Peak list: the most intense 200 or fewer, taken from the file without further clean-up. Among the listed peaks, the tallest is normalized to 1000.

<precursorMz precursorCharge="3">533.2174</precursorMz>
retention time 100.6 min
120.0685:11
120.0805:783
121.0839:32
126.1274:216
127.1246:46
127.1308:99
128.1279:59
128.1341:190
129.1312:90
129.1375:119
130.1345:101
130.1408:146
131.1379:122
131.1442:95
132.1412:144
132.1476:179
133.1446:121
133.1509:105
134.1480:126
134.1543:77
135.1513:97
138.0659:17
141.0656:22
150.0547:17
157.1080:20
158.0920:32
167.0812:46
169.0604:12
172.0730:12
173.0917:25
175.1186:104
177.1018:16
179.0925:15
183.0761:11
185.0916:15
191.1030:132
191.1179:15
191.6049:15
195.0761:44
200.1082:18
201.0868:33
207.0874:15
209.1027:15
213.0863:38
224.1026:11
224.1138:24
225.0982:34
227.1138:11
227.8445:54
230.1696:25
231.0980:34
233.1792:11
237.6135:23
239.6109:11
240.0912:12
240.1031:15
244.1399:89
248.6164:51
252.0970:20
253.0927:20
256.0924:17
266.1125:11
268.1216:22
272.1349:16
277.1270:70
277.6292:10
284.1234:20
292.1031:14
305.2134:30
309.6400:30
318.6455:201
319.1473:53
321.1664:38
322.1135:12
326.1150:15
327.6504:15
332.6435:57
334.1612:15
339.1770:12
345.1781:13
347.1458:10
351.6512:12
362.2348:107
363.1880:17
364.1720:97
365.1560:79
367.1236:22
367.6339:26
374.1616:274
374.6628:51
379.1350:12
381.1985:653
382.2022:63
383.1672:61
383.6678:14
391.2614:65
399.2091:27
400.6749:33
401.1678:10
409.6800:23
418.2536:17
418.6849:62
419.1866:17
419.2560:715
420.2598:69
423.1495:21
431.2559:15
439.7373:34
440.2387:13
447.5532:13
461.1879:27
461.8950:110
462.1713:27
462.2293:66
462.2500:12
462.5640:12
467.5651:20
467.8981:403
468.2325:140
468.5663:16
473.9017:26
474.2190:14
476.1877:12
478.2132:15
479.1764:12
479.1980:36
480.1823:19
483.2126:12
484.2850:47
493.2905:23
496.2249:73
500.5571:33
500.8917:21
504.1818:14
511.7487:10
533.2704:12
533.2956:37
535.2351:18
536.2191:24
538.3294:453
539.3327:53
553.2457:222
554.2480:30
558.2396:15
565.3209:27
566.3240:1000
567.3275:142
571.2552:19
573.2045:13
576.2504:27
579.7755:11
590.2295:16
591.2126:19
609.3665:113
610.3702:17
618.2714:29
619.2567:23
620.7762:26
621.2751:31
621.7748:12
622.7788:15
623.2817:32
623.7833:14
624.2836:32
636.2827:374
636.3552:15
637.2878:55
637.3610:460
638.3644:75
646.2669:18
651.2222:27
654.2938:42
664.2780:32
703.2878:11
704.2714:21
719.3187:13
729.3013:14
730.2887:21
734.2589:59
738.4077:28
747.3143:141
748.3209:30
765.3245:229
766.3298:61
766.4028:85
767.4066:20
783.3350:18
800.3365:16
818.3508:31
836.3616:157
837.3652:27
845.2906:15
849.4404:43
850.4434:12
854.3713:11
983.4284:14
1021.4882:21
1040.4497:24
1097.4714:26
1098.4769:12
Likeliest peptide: [TMTpro]-GGFAET[Phospho]GDHS[Phospho]R
Assignment confidence: near certain
Mods: a TMTpro tag on the N-terminus, phosphorylation on T6 and phosphorylation on S10
Molecular formula: C54[13C]7H95N17[15N]2O27P2
Error: +0.5 ppm
Share of listed intensity explained: 63%
Backbone bonds with an ion: 8 of 10
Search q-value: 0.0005
Measured neutral mass: 1596.630 Da
Residues whose order the peaks leave open: G7-D8, H9-S10
Ions assigned:
120.0805	imm F
121.0839	imm F 13C
126.1274	reporter ion
127.1246	reporter ion
127.1308	reporter ion
128.1279	reporter ion
128.1341	reporter ion
129.1312	reporter ion
129.1375	reporter ion
130.1345	reporter ion
130.1408	reporter ion
131.1379	reporter ion
131.1442	reporter ion
132.1412	reporter ion
132.1476	reporter ion
133.1446	reporter ion
133.1509	reporter ion
134.1480	reporter ion
134.1543	reporter ion
135.1513	reporter ion
157.1080	y1-H2O
158.0920	y1-NH3
173.0917	internal AE-CO
175.1186	y1
183.0761	internal AE-H2O
191.1030	y3-H3PO4 2+
191.6049	y3-H3PO4 2+ 13C
201.0868	internal AE
225.0982	internal DH-CO
240.0912	y3 2+
244.1399	y2-H3PO4
248.6164	y4-H3PO4 2+
253.0927	internal DH
277.1270	y5-H3PO4 2+
277.6292	y5-H3PO4 2+ 13C
305.2134	whole tag
326.1150	y5 2+
362.2348	b1
367.6339	y6-H3PO4 2+
381.1985	y3-H3PO4
382.2022	y3-H3PO4 13C
391.2614	a2
419.2560	b2
420.2598	b2 13C
479.1764	y3
496.2249	y4-H3PO4
500.5571	p-H3PO4 3+
500.8917	p-H3PO4 3+ 13C
538.3294	a3
539.3327	a3 13C
553.2457	y5-H3PO4
554.2480	y5-H3PO4 13C
566.3240	b3
567.3275	b3 13C
579.7755	b9-H3PO4 2+
609.3665	a4
610.3702	a4 13C
637.3610	b4
638.3644	b4 13C
651.2222	y5
734.2589	y6-H3PO4
738.4077	a5
766.4028	b5
767.4066	b5 13C
849.4404	b6-H3PO4
850.4434	b6-H3PO4 13C
1021.4882	b8-H3PO4

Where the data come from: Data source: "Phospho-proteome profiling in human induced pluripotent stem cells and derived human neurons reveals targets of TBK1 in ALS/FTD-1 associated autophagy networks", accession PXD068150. Species of origin: Homo sapiens. Experimental condition: method: TMTpro 18-plex, Orbitrap HCD MS2. Digestion of the proteins employed trypsin. Fragmented by HCD.